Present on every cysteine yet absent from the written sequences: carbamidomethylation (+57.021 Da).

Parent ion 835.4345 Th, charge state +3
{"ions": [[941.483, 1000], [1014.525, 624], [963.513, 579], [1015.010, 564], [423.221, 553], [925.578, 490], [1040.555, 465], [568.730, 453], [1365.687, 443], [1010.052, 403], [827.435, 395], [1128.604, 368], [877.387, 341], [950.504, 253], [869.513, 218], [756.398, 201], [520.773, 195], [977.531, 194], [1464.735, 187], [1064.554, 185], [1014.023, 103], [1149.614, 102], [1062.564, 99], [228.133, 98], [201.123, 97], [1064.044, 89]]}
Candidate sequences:
1) GIHATLYANVVDTSVDLQALFEK	90%
Mods: none; Molecular formula: C113H178N28O36; Precursor mass error: -5.7 ppm; Matched intensity: 49%; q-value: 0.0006
Assignments: 941.483 (b9); 963.513 (y8); 423.221 (y3); 1040.555 (b10); 1365.687 (y12); 827.435 (b8); 756.398 (b7); 520.773 (b10^2); 1464.735 (y13); 1149.614 (y10); 1062.564 (y9)

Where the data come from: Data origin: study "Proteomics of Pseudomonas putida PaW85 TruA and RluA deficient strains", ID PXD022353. The sample under study is from Pseudomonas putida KT2440. The sample: strain: PaW85 (KT2440 isogenic); material: whole cells; genotype: rluA deletion; medium: M9 glucose + casamino acids; time: mid-log phase. Proteins were cut into peptides with trypsin. The instrument used was LTQ Orbitrap XL.